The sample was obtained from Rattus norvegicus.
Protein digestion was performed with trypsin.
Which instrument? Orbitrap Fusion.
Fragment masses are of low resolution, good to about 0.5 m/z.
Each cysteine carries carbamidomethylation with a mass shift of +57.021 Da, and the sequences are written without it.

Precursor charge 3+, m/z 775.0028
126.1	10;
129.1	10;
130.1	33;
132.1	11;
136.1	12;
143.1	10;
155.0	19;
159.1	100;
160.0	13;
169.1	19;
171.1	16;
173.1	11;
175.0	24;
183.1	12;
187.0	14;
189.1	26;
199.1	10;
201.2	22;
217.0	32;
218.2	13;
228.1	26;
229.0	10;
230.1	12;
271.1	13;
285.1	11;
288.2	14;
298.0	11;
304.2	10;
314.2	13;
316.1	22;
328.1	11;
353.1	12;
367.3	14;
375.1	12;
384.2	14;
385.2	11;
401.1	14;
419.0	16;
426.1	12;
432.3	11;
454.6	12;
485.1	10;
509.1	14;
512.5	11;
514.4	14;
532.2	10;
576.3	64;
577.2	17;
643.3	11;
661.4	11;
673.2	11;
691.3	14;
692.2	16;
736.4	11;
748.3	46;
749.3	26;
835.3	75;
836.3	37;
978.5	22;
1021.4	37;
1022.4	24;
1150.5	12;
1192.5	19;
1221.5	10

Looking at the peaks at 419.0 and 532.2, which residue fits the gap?
The gap amounts to 113.2; the matching residue is leucine or isoleucine (L/I) at residue mass 113.1.

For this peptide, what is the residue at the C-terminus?
That is arginine (R).

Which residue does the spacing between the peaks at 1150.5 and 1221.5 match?
Between the peaks lies a gap of 71.0, matching alanine (A), for which the residue mass is 71.0.

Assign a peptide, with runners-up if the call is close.
SESDLEESGPAAEWSGDGSGSLR
Match confidence: 99%

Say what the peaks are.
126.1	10 ?;
129.1	10 ?;
130.1	33 ?;
132.1	11 ?;
136.1	12 ?;
143.1	10 ?;
155.0	19 ?;
159.1	100 imm W;
160.0	13 ?;
169.1	19 ?;
171.1	16 ?;
173.1	11 ?;
175.0	24 y1;
183.1	12 ?;
187.0	14 ?;
189.1	26 a2;
199.1	10 b2-H2O;
201.2	22 ?;
217.0	32 b2;
218.2	13 ?;
228.1	26 ?;
229.0	10 ?;
230.1	12 ?;
271.1	13 ?;
285.1	11 ?;
288.2	14 y2;
298.0	11 ?;
304.2	10 b3;
314.2	13 ?;
316.1	22 ?;
328.1	11 ?;
353.1	12 ?;
367.3	14 ?;
375.1	12 y3;
384.2	14 ?;
385.2	11 ?;
401.1	14 b4-H2O;
419.0	16 b4;
426.1	12 ?;
432.3	11 y4;
454.6	12 ?;
485.1	10 ?;
509.1	14 ?;
512.5	11 ?;
514.4	14 ?;
532.2	10 b5;
576.3	64 y6;
577.2	17 y6 M+1;
643.3	11 ?;
661.4	11 ?;
673.2	11 ?;
691.3	14 y7;
692.2	16 ?;
736.4	11 ?;
748.3	46 y8;
749.3	26 y8 M+1;
835.3	75 y9;
836.3	37 y9 M+1;
978.5	22 ?;
1021.4	37 y10;
1022.4	24 y10 M+1;
1150.5	12 y11;
1192.5	19 ?;
1221.5	10 y12

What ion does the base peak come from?
The peak at m/z 159.1 belongs to imm W, i.e. the immonium ion of tryptophan.

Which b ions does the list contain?
b2, b3, b4 and b5.

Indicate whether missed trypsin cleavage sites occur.
Zero.